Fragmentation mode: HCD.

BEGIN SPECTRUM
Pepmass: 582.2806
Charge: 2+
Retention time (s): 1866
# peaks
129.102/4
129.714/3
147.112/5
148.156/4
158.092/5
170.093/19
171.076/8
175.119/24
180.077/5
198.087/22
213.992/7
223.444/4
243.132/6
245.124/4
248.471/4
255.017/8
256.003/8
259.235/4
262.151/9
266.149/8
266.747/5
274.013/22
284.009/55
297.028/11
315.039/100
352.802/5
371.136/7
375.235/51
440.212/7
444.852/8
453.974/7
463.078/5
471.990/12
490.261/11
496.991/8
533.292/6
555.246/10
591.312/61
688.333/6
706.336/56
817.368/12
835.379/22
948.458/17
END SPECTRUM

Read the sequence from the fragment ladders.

A precursor at m/z 582.2806 with charge 2+ means a neutral mass of 1162.547 Da.

Take water plus a proton (19.018) as the start and read the y series from the C-terminus:
y1 175.119: +156.101 = R
y2 262.151: +87.032 = S
y3 375.235: +113.084 = L/I
y4 490.261: +115.026 = D
y5 591.312: +101.051 = T
y6 706.336: +115.024 = D
y7 835.379: +129.043 = E
y8 948.458: +113.079 = L/I
From the last y ion to the intact peptide (MH+): 215.10 = tentatively N + T, or Q + S, order unknown

Partial sequence: <215.10>LEDTDLSR. L is written for L/I.

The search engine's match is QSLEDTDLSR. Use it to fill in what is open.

QS weighs 215.091, for the gap of 215.10.
Total: 1162.547 Da calculated, 1162.547 Da from the precursor.

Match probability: 99%
Fragment assignments:
| m/z | ion |
|---|---|
| 158.092 | y(1)-NH3 |
| 175.119 | y(1) |
| 198.087 | b(2)-H2O |
| 243.132 | int. LE |
| 245.124 | y(2)-NH3 |
| 262.151 | y(2) |
| 375.235 | y(3) |
| 440.212 | b(4)-H2O |
| 490.261 | y(4) |
| 555.246 | b(5)-H2O |
| 591.312 | y(5) |
| 706.336 | y(6) |
| 817.368 | y(7)-H2O |
| 835.379 | y(7) |
| 948.458 | y(8) |